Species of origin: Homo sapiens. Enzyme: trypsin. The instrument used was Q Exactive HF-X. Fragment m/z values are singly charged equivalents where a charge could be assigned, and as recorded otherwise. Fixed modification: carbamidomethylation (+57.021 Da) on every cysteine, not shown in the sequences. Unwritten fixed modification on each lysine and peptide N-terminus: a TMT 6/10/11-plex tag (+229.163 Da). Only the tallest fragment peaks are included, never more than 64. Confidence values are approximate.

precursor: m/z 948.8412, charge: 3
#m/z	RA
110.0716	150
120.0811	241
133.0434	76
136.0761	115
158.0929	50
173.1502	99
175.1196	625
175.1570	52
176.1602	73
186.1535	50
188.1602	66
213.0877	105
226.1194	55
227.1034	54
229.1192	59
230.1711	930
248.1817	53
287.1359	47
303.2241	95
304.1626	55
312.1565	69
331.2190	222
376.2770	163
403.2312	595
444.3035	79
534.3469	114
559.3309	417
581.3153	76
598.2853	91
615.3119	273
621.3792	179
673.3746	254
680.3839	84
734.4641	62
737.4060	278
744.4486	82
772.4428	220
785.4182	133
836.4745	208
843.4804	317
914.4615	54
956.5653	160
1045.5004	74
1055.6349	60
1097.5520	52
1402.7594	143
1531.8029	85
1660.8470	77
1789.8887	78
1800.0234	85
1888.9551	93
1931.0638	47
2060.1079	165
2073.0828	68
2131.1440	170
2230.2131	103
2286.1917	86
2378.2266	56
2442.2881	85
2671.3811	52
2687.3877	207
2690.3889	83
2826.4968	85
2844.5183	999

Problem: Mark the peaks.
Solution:
- y1 +R, 175.1196
- y2 +E, 304.1626
- y3 +V, 403.2312
- y5 +PD, 615.3119
- y7 +AV, 785.4182
- y8 +E, 914.4615
- y9 +M, 1045.5004
- y10 +K, 1402.7594
- y11 +E, 1531.8029
- y12 +E, 1660.8470
- y13 +E, 1789.8887
- y14 +V, 1888.9551
- y16 +AI, 2073.0828
- y18 +NV, 2286.1917
- b1 +T, 331.2190
- b2 +L, 444.3035
- b3 +D, 559.3309
- b4 +N, 673.3746
- b5 +V, 772.4428
- b6 +A, 843.4804
- b7 +I, 956.5653
- b8 +V, 1055.6349
- b12, 1800.0234
- b13 +M, 1931.0638
- b14 +E, 2060.1079
- b15 +A, 2131.1440
- b16 +V, 2230.2131
- b18 +PD, 2442.2881
- y1-NH3, 158.0929
- y2-NH3, 287.1359
- y5-NH3, 598.2853
- a1, 303.2241
- a5, 744.4486
- prec, 2844.5183
- internal PD, 213.0877
- internal LD, 229.1192
- internal VPD, 312.1565
- tag ion, 230.1711

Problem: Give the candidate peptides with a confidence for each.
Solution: TLDNVAIVEEEKMEAVPDVER
Conf.: 99%

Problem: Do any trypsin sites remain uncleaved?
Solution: After K12; 1 in total.

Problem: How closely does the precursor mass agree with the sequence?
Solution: Referenced to the computed m/z of 948.8403, the error is +0.9 ppm.